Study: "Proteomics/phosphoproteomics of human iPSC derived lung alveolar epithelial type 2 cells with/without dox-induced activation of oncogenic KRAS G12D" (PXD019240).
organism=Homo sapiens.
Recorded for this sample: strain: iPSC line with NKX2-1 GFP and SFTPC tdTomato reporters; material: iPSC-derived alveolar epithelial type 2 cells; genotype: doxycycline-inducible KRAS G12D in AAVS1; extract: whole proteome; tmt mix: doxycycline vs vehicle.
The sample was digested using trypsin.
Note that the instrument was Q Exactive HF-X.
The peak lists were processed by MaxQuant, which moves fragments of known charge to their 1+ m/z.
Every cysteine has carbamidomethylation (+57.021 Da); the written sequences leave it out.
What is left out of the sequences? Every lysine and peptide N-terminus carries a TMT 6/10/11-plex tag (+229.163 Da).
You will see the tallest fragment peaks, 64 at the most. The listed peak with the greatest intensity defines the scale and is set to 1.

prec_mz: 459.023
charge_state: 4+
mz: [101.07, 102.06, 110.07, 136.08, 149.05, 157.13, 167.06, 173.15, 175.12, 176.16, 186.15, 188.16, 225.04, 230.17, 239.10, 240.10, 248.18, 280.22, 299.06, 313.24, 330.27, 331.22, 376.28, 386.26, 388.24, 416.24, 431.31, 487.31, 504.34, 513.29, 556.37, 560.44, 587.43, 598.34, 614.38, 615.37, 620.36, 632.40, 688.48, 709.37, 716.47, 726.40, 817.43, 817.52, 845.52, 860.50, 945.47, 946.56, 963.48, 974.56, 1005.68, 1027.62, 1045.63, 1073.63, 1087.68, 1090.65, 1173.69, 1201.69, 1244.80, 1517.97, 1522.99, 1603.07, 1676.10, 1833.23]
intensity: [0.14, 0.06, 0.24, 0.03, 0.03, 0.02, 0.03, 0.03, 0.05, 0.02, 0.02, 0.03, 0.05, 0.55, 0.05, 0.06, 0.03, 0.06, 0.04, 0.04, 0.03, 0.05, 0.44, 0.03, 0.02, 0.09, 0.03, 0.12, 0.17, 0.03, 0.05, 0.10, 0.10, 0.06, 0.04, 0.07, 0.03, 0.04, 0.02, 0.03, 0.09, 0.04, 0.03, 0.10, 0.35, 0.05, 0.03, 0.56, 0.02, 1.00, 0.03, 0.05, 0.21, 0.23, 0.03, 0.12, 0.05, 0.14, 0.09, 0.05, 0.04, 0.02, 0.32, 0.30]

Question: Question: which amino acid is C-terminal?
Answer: Lysine (K).

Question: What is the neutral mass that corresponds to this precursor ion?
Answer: That works out to 1832.063 Da: (m/z − 1.00728) × 4.

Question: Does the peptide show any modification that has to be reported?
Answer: Modifications to report: none.

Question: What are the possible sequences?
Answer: KEEEVQQQK
Confidence: confident, 99%
Not ruled out: n/a

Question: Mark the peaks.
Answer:
- imm. Q, 101.07
- imm. E, 102.06
- whole tag, 230.17
- y1, 376.28
- y2-NH3, 487.31
- y2, 504.34
- b1, 587.43
- y3-H2O, 614.38
- y3-NH3, 615.37
- y3, 632.40
- a2, 688.48
- b2, 716.47
- a3, 817.52
- b3, 845.52
- a4, 946.56
- b4, 974.56
- a5, 1045.63
- b5, 1073.63
- a6, 1173.69
- b6, 1201.69

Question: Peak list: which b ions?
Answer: b1, b2, b3, b4, b5 and b6.

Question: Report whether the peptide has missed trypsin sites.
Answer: The peptide has 1, after K1.

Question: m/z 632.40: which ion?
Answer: That peak, m/z 632.40, is y3: the last 3 residues (QQK), charge 1+.

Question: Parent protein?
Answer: FAS-associated factor 2 (FAF2, Q96CS3), residues 321 to 329.